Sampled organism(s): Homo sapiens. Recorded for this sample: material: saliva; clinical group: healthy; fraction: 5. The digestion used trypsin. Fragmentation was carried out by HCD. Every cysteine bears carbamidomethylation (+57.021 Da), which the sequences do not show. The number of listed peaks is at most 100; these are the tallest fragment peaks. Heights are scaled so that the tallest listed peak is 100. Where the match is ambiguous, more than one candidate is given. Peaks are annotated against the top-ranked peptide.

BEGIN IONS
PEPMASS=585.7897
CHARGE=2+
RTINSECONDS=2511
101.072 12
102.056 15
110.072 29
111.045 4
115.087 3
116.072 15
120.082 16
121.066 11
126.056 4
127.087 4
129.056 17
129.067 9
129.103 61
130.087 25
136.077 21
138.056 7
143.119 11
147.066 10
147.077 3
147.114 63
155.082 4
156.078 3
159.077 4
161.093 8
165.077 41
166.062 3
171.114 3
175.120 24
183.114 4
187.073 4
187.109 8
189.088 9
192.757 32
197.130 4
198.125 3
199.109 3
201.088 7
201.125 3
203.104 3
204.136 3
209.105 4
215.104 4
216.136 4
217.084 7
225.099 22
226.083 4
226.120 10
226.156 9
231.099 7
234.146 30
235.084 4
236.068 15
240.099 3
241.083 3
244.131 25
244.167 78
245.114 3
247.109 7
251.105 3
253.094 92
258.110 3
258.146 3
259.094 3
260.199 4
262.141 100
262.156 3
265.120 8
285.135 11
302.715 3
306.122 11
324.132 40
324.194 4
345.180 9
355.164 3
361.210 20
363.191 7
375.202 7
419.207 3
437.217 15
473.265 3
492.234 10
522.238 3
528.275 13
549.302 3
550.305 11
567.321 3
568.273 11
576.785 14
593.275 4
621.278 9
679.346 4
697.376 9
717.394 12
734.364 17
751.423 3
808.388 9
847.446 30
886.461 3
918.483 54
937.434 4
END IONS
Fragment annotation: {"E immonium": 102.056, "H immonium": 110.072, "y(1)-H2O": 129.103, "y(1)-NH3": 130.087, "y(1)": 147.114, "y(2)-H2O": 216.136, "a(2)": 225.099, "y(2)": 234.146, "b(2)-H2O": 235.084, "b(2)": 253.094, "b(3)-H2O": 306.122, "b(3)": 324.132, "y(3)-H2O": 345.180, "y(3)": 363.191, "b(4)-H2O": 419.207, "b(4)": 437.217, "y(4)": 492.234, "y(9)(2+)": 528.275, "b(5)": 550.305, "prec-H2O(2+)": 576.785, "y(5)": 621.278, "b(6)": 679.346, "y(6)": 734.364, "b(7)": 808.388, "y(7)": 847.446, "y(8)": 918.483, "b(8)": 937.434}
Assignment: DHALLEEQ(deam)SK
Chance of being right: 99%
Mods: deamidation on Q8 | Matched intensity: 45% | Cleavages seen: 9 of 9 | Observed mass: 1169.565 Da | Order taken from the database: none